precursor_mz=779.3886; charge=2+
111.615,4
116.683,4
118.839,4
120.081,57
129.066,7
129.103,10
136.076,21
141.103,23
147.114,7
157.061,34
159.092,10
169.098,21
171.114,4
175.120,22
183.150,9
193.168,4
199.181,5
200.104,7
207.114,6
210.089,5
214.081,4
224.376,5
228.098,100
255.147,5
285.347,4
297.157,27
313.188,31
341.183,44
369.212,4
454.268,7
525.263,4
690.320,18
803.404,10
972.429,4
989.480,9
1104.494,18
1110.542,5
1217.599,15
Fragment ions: a(1) 129.066, b(1) 157.061, imm. W 159.092, y(1) 175.120, a(2) 200.104, b(2)-H2O 210.089, b(2) 228.098, a(3) 313.188, b(3) 341.183, b(4) 454.268, y(6) 690.320, y(7) 803.404, y(8) 989.480, y(10) 1217.599
ID: [Formyl]-QAIIDWINENASR (prob. 0.90)
PTMs: formylation on the N-terminus; Monoisotopic mass: 1556.7583 Da; Precursor mass error: +2.8 ppm; Explained intensity: 55%; Backbone bonds with an ion: 8 of 12; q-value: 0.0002; Neutral mass: 1556.763 Da

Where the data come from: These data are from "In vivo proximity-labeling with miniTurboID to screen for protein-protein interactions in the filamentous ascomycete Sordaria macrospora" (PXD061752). Organism of origin: Sordaria macrospora. Proximity labeling (BioID) with a smaller miniTurboID biotin ligase was tested in the filamentous fungus Sordaria macrospora, using the STRIPAK interactor SCI1 as bait. Strains expressing SCI1-TurboID, SCI1-miniTurboID (complementing a sci1 deletion) or free TurboID (control) were grown in three biological replicates, and biotinylated proteins were enriched and identified by label-free LC-MS. Recorded for this sample: material: mycelium, biotin affinity-enriched proteins; medium: Biomalt maize medium. The digestion used trypsin. Spectra were acquired on Q Exactive HF. Charge deconvolution was applied to those fragments whose charge was readable.